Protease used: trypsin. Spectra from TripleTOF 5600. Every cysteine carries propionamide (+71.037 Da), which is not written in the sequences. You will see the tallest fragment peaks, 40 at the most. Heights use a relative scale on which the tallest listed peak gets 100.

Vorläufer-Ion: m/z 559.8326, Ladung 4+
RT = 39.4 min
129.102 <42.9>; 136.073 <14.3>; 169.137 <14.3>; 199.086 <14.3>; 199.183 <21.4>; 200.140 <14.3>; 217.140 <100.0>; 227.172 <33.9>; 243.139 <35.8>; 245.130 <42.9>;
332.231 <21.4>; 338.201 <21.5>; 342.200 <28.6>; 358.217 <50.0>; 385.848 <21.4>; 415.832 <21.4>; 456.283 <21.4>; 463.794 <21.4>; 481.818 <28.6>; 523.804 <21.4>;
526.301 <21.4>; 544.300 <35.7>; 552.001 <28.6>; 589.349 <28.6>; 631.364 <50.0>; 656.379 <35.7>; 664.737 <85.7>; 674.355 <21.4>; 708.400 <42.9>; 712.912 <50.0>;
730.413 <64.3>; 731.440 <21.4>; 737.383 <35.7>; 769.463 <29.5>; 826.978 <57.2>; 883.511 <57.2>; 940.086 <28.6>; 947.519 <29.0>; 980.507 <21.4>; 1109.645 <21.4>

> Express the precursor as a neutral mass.
Multiplying (m/z − 1.00728) by 4 gives a neutral mass of 2235.301 Da.

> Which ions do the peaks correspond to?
{"217.140": "a2", "664.737": "y18+++", "826.978": "y15++", "883.511": "y16++", "358.217": "b3", "712.912": "y13++", "129.102": "y1-H2O", "245.130": "b2", "708.400": "y19+++", "544.300": "y5", "656.379": "y12++", "769.463": "y7", "589.349": "y16+++", "332.231": "y3", "526.301": "y5-H2O"}

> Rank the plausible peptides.
LMLLLEVISGERLPKPDKGK
Match confidence: almost certain
Next best: none close

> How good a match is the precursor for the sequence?
The m/z should be 559.8329 in theory, so the error is -0.5 ppm.

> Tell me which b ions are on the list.
b2 and b3.

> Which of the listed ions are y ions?
y3, y5, y7, y12, y13, y15, y16, y18 and y19.

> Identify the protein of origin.
Alpha-actinin-3 (A0A8C4FFA3), residues 53 to 72; the same sequence is also encoded elsewhere (other genes: 8).